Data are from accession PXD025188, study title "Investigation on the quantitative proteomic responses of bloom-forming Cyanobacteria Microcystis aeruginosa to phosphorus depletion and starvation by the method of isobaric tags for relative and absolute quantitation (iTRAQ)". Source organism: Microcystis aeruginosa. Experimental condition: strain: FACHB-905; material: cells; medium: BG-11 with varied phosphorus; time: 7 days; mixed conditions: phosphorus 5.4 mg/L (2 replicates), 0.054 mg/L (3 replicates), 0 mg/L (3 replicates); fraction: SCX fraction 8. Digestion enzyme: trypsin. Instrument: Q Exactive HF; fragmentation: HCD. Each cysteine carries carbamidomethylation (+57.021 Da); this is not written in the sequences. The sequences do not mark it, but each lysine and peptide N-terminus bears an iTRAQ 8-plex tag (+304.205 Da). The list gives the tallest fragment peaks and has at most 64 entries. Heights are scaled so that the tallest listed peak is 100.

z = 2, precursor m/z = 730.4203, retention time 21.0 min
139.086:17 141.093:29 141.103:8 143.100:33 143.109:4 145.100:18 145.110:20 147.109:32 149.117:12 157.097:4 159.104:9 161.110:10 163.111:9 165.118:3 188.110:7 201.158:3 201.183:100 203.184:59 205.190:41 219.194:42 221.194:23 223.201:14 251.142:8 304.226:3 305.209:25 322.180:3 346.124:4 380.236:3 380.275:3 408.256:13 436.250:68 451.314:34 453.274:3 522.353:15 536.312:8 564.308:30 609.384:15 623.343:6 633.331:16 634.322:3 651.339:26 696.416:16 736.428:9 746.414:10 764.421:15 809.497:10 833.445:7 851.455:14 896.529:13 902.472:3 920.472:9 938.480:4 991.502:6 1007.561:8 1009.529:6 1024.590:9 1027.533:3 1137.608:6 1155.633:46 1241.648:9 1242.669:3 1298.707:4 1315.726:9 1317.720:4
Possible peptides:
1) MQSLSSAK (99%)
Modifications: only the fixed ones
Elemental formula: C48[13C]14H110N16[15N]2O19S
Matched intensity: 39%
Backbone bonds with an ion: 7 of 7
Observed mass: 1458.826 Da
Stretches of unproven order: none
Matched peaks: {"tag ion": 305.209, "a1": 408.256, "b1": 436.250, "y1": 451.314, "y2": 522.353, "a2": 536.312, "b2": 564.308, "y3": 609.384, "a3": 623.343, "b3-H2O": 633.331, "b3": 651.339, "y4": 696.416, "a4": 736.428, "b4-H2O": 746.414, "b4": 764.421, "y5": 809.497, "b5-H2O": 833.445, "b5": 851.455, "y6": 896.529, "b6-H2O": 920.472, "b6": 938.480, "b7-H2O": 991.502, "y7-NH3": 1007.561, "b7": 1009.529, "y7": 1024.590}